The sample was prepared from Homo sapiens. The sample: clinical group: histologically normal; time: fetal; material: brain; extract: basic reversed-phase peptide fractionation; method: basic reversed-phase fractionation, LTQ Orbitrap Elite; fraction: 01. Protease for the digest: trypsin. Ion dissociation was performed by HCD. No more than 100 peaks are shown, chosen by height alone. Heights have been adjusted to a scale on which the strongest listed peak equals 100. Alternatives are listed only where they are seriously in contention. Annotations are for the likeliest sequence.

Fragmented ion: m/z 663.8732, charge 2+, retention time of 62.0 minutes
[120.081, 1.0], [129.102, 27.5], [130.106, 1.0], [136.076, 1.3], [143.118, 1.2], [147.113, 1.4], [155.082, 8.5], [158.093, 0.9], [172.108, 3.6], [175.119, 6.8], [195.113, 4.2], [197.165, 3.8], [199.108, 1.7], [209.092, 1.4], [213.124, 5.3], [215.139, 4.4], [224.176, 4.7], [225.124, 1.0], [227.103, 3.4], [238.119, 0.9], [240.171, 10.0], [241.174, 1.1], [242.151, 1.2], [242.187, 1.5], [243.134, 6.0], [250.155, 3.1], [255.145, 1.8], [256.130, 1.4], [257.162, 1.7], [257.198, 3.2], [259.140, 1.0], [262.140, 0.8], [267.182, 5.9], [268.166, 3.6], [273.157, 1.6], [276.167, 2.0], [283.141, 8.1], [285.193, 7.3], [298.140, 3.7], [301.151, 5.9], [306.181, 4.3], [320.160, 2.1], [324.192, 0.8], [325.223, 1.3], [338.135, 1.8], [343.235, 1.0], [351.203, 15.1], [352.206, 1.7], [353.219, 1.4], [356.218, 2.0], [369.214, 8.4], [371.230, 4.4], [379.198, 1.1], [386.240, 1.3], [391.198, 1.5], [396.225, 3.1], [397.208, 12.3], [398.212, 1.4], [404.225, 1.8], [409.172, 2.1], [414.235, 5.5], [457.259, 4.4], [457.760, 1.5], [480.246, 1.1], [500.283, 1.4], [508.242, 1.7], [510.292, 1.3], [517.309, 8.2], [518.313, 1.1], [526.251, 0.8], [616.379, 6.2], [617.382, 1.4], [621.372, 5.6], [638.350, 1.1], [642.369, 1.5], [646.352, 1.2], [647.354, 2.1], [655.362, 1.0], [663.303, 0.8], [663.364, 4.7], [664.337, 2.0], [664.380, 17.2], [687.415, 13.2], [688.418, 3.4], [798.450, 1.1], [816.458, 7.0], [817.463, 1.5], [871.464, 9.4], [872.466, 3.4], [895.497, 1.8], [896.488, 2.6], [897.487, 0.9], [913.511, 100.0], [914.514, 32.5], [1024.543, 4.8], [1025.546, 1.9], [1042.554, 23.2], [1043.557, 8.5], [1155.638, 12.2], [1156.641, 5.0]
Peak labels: [(175.119, "y1 +R"), (276.167, "y2 +T"), (404.225, "y3 +Q"), (517.309, "y4 +L"), (616.379, "y5 +V"), (687.415, "y6 +A"), (816.458, "y7 +E"), (913.511, "y8 +P"), (457.259, "y8^2"), (1042.554, "y9 +E"), (1155.638, "y10 +I"), (172.108, "b1 +[Carbamyl]-K"), (285.193, "b2 +I"), (414.235, "b3 +E"), (158.093, "y1-NH3"), (259.140, "y2-NH3"), (500.283, "y4-NH3"), (798.450, "y7-H2O"), (895.497, "y8-H2O"), (896.488, "y8-NH3"), (1024.543, "y9-H2O"), (267.182, "b2-H2O"), (268.166, "b2-NH3"), (396.225, "b3-H2O"), (397.208, "b3-NH3"), (257.198, "a2"), (386.240, "a3"), (655.362, "prec-NH3^2"), (199.108, "int(EP-CO)"), (209.092, "int(EP-H2O)"), (215.139, "int(IE-CO)"), (225.124, "int(IE-H2O)"), (227.103, "int(EP)"), (242.151, "int(LQ)"), (243.134, "int(IE)"), (298.140, "int(PEA)"), (510.292, "int(PEAVL)"), (638.350, "int(PEAVLQ)"), (398.212, "b3-NH3 isotope"), (457.760, "y8^2 isotope"), (518.313, "y4 isotope"), (617.382, "y5 isotope"), (688.418, "y6 isotope"), (817.463, "y7 isotope"), (897.487, "y8-NH3 isotope"), (914.514, "y8 isotope"), (1025.546, "y9-H2O isotope"), (1043.557, "y9 isotope"), (1156.641, "y10 isotope")]
Possible sequences:
* [Carbamyl]-KIEPEAVLQTR (almost certain, 99%)
Calculated mass: 1325.7303 Da; Intensity explained: 62%; Bonds covered: 10 of 10; Protein: Band 4.1-like protein 1 (EPB41L1, Q9H4G0); Location: 710-720; Organism: Homo sapiens; Measured neutral mass: 1325.732 Da; Residues the ladder does not order: none